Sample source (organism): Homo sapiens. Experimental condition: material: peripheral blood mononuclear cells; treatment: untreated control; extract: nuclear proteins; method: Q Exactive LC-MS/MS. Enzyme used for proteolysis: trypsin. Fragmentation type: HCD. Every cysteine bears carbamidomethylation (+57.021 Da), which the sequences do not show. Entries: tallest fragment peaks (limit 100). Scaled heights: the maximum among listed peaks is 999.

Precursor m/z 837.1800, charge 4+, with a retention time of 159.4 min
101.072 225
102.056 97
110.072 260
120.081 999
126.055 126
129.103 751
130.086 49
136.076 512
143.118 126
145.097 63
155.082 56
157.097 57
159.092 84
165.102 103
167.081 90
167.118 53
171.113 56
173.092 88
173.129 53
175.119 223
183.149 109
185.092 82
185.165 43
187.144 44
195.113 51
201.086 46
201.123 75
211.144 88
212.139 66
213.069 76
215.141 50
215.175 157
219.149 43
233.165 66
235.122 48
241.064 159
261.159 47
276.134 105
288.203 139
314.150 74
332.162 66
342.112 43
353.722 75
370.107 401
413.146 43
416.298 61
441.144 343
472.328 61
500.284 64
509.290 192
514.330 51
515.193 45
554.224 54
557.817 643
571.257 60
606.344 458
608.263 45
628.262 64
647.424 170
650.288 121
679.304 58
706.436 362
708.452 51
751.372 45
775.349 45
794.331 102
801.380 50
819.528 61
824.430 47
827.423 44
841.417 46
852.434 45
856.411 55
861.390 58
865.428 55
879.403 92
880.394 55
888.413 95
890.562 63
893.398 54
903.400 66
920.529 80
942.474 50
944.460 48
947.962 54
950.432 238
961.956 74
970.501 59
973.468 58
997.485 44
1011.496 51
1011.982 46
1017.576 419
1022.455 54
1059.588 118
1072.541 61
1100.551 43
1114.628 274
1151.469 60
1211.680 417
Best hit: TAQPDHTQAPTKQEAGGGFVLPPPGTDLVFLR (probable)
PTMs: none; Formula: C150H233N41O46; Precursor mass error: -7.3 ppm; From protein: Methyl-CpG-binding domain protein 1 (MBD1, Q9UIS9); Measured neutral mass: 3344.691 Da; Order not shown by the fragments: T1-A2, Q3-H6, T7-Q8, P10-G18, G25-D27, L28-F30
Annotation: 175.12 y1, 288.20 y2, 647.42 y5, 920.53 y8, 1017.58 y9, 509.29 y9++, 1114.63 y10, 557.82 y10++, 1211.68 y11, 606.34 y11++, 173.09 b2, 650.29 b6, 879.40 b8, 950.43 b9, 888.41 b18++, 961.96 b19++, 1011.50 b20++, 500.28 y9-H2O++, 155.08 b2-H2O, 861.39 b8-H2O, 145.10 a2, 167.12 internal PP-CO, 183.15 internal LP-CO, 195.11 internal PP, 201.09 internal EA, 211.14 internal LP, 233.17 internal FL-CO, 261.16 internal FL, 101.07 immonium Q, 102.06 immonium E, 110.07 immonium H, 120.08 immonium F